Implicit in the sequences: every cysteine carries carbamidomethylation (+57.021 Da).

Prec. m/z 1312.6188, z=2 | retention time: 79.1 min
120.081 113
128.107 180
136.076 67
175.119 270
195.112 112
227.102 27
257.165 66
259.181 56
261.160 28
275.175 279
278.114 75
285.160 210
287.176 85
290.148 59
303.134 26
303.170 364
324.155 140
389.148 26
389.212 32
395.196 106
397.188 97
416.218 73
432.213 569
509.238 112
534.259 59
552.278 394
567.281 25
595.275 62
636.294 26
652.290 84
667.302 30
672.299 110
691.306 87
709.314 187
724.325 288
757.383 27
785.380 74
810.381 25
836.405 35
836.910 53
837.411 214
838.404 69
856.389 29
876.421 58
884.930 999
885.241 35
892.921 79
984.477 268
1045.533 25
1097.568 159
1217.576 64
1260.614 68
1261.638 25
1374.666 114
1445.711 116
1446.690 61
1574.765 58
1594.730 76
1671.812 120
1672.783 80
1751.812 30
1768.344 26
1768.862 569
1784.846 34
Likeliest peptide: (+42.01)-LFEYGGFPPEANYLFLGDYVDR
Assignment confidence: 0.85
Close rivals: other (prob. 0.15)
Mass error: -1.5 ppm
Backbone bonds with an ion: 20 of 21
Organism: Homo sapiens
Precursor neutral mass: 2623.223 Da
Order taken from the database: L1-F2
Annotation:
- 175.119: y1+
- 290.148: y2+
- 389.212: y3+
- 552.278: y4+
- 667.302: y5+
- 724.325: y6+
- 837.411: y7+
- 984.477: y8+
- 1097.568: y9+
- 1260.614: y10+
- 1374.666: y11+
- 1445.711: y12+
- 1574.765: y13+
- 1671.812: y14+
- 836.405: y14++
- 1768.862: y15+
- 884.930: y15++
- 303.170: b2+
- 432.213: b3+
- 595.275: b4+
- 652.290: b5+
- 709.314: b6+
- 856.389: b7+
- 534.259: y4-H2O+
- 1751.812: y15-NH3+
- 876.421: y15-NH3++
- 285.160: b2-H2O+
- 691.306: b6-H2O+
- 128.107: a1+
- 275.175: a2+
- 567.281: a4+
- 195.112: internal PP
- 227.102: internal PE
- 261.160: internal LF
- 278.114: internal NY
- 324.155: internal PPE
- 395.196: internal PPEA
- 509.238: internal PPEAN
- 672.299: internal PPEANY
- 120.081: imm(F)
- 136.076: imm(Y)
- 836.910: y14++ isotope

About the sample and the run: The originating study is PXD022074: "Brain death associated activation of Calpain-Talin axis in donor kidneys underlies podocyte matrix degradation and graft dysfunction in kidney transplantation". Taxon: Homo sapiens. Recorded for this sample: run type: fraction series; material: kidney cortex biopsy, pooled; fraction: gel slice 16. Protease for the digest: trypsin. Mass spectrometer: Q Exactive HF.